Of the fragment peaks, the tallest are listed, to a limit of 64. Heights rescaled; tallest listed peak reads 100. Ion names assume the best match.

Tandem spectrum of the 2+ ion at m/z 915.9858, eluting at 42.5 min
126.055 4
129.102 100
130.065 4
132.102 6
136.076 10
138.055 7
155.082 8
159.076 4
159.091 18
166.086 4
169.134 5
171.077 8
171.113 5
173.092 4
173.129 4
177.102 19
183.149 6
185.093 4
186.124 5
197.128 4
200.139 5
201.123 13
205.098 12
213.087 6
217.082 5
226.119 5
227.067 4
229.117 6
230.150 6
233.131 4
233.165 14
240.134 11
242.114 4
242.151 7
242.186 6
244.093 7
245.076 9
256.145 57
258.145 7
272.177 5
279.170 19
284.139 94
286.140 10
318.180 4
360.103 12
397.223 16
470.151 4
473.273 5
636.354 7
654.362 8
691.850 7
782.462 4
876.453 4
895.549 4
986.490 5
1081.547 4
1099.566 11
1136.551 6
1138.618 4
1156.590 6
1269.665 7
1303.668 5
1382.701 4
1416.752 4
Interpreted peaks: 132.102 y1, 279.170 y2, 284.139 b2, 397.223 b3, 654.362 b5, 782.462 b6, 895.549 b7, 1138.618 b9, 1382.701 b11, 691.850 b11^2, 318.180 y3-18, 1416.752 y12-18, 636.354 b5-18, 256.145 a2, 286.140 internal DLG, 360.103 internal DED, 159.091 imm(W)
Candidate: PWLKEKLQDEDLGFL, 0.99
Molecular formula: C86H131N19O25
Calculated mass: 1829.9564 Da
Error: +0.4 ppm
Matched intensity: 41%
Bond coverage: 9 of 14
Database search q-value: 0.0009
Protein's organism: Homo sapiens
Observed mass: 1829.957 Da
Stretches of unproven order: P1-W2, K4-E5, Q8-D9, E10-D11, L12-G13

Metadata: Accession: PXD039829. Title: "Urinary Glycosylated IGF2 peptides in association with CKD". Derived from Homo sapiens. The sample: material: urine; method: CE-MS/MS, Orbitrap Velos, positive mode, HCD. Keep in mind that nobody digested this sample with a protease before measuring it.